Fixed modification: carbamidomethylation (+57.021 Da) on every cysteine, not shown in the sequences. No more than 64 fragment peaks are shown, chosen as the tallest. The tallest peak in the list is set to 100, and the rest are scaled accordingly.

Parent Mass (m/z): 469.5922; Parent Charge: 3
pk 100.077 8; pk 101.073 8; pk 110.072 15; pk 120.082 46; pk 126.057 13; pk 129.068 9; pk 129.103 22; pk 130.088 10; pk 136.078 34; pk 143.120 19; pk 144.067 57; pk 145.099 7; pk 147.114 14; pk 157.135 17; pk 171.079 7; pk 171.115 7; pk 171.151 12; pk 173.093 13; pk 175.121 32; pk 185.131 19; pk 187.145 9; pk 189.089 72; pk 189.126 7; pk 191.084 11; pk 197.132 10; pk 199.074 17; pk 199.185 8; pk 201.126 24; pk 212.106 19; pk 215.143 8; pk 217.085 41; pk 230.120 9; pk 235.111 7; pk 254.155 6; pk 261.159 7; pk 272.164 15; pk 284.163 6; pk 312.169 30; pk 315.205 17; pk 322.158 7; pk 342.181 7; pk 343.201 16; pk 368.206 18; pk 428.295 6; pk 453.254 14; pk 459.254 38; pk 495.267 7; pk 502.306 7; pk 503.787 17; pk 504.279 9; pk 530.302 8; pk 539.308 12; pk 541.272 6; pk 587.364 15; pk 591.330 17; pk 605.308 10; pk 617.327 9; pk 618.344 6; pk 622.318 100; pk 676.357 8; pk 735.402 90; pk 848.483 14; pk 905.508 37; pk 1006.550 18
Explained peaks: 110.072 -> immonium H | 120.082 -> immonium F | 136.078 -> immonium Y | 143.120 -> int(GI-CO) | 145.099 -> int(AT-CO) | 157.135 -> int(LA-CO) | 171.115 -> int(GI) | 173.093 -> int(AT) | 175.121 -> y1 | 185.131 -> int(LA) | 187.145 -> int(TL-CO) | 189.089 -> a2 | 197.132 -> int(TL-H2O) | 199.074 -> b2-H2O | 215.143 -> int(TL) | 217.085 -> b2 | 254.155 -> int(TGI-H2O) | 272.164 -> int(TGI) | 343.201 -> int(LATG) | 368.206 -> y5++ | 453.254 -> y7++ | 459.254 -> y3 | 495.267 -> y8-NH3++ | 503.787 -> y8++ | 530.302 -> y9-H2O++ | 539.308 -> y9++ | 541.272 -> b6-H2O | 622.318 -> y4 | 735.402 -> y5 | 848.483 -> y6 | 905.508 -> y7 | 1006.550 -> y8
Putative peptide: DTLATGIIYFHR, 0.99
Modifications: none | Molecular formula: C65H99N17O18 | Error: +13.8 ppm | Matched intensity: 66% | Bonds covered: 9 of 11 | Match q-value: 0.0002 | Protein's organism: Homo sapiens | Observed mass: 1405.755 Da | Specificity: one end was not made by the enzyme | Stretches of unproven order: D1-T2, F10-H11

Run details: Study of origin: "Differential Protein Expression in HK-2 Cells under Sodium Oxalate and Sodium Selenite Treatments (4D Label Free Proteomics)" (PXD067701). Sample source (organism): Homo sapiens. Recorded for this sample: strain: HK-2; material: cells. Digest: trypsin. These are HCD spectra acquired on Q Exactive.